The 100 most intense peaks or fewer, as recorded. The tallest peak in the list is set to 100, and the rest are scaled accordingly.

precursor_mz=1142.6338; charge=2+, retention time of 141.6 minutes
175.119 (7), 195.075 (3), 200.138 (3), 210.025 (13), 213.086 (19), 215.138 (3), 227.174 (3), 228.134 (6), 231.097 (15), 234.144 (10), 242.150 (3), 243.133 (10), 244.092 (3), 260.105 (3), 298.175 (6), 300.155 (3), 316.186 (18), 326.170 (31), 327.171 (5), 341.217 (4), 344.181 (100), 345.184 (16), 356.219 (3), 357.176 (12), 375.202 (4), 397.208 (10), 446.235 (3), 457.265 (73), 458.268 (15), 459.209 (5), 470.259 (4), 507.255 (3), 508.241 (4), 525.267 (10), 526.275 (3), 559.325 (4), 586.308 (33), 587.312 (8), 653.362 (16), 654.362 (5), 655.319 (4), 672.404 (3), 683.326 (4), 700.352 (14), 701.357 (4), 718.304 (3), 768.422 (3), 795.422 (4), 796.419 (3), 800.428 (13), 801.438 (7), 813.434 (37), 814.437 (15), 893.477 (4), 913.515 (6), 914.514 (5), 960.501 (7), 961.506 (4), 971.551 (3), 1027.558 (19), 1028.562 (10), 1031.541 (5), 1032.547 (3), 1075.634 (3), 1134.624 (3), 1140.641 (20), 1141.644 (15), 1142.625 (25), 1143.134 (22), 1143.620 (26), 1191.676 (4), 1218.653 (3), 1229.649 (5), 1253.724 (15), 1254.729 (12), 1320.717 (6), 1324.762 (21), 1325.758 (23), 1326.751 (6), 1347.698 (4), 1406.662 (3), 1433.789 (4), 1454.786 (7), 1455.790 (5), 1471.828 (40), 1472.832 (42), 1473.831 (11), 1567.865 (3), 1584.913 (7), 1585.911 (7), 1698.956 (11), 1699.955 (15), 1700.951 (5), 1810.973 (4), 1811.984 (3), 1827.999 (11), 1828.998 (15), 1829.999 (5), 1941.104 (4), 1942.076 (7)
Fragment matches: 234.144 is y2 +SK, 397.208 is y3 +Y, 525.267 is y4 +Q, 653.362 is y5 +K, 800.428 is y6 +F, 913.515 is y7 +L, 1027.558 is y8 +N, 1140.641 is y9 +I, 1253.724 is y10 +I, 1324.762 is y11 +A, 1471.828 is y12 +F, 1584.913 is y13 +I, 1698.956 is y14 +N, 1827.999 is y15 +E, 231.097 is b2 +(+42.01)-ST, 344.181 is b3 +L, 457.265 is b4 +L, 586.308 is b5 +E, 700.352 is b6 +N, 813.434 is b7 +I, 960.501 is b8 +F, 1031.541 is b9 +A, 507.255 is y4-H2O, 508.241 is y4-NH3, 1810.973 is y15-NH3, 213.086 is b2-H2O, 326.170 is b3-H2O, 683.326 is b6-NH3, 795.422 is b7-H2O, 316.186 is a3, 1142.625 is precursor(2+), 200.138 is internal NI-CO, 215.138 is internal TL, 227.174 is internal LL, 228.134 is internal NI, 243.133 is internal LE, 244.092 is internal EN, 341.217 is internal IIN, 356.219 is internal LLE, 357.176 is internal LEN, 375.202 is internal NIF, 470.259 is internal LLEN, 327.171 is b3-H2O M+1, 345.184 is b3 M+1, 458.268 is b4 M+1, 526.275 is y4 M+1, 587.312 is b5 M+1, 654.362 is y5 M+1, 701.357 is b6 M+1, 796.419 is b7-H2O M+1, 801.438 is y6 M+1, 814.437 is b7 M+1, 914.514 is y7 M+1, 961.506 is b8 M+1, 1028.562 is y8 M+1, 1032.547 is b9 M+1, 1141.644 is y9 M+1, 1143.134 is precursor(2+) M+1, 1254.729 is y10 M+1, 1325.758 is y11 M+1, 1326.751 is y11 M+2, 1472.832 is y12 M+1, 1473.831 is y12 M+2, 1585.911 is y13 M+1, 1699.955 is y14 M+1, 1700.951 is y14 M+2, 1811.984 is y15-NH3 M+1, 1828.998 is y15 M+1, 1829.999 is y15 M+2
Best match: (+42.01)-STLLENIFAIINLFKQYSK
Confidence: 99%
Elemental formula: C108H170N24O30; Monoisotopic mass: 2283.2515 Da; Precursor error: +0.7 ppm; Share of listed intensity explained: 86%; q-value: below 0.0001; Source protein: Filaggrin (FLG, P20930); Protein's organism: Homo sapiens; Precursor neutral mass: 2283.253 Da

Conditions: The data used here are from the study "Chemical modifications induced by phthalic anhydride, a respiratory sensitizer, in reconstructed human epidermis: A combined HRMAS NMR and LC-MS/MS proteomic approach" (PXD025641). The analysed material came from Homo sapiens. Sample details: material: reconstructed human epidermis. Digestion enzyme: trypsin. The mass spectrometer used for acquisition was Q Exactive HF.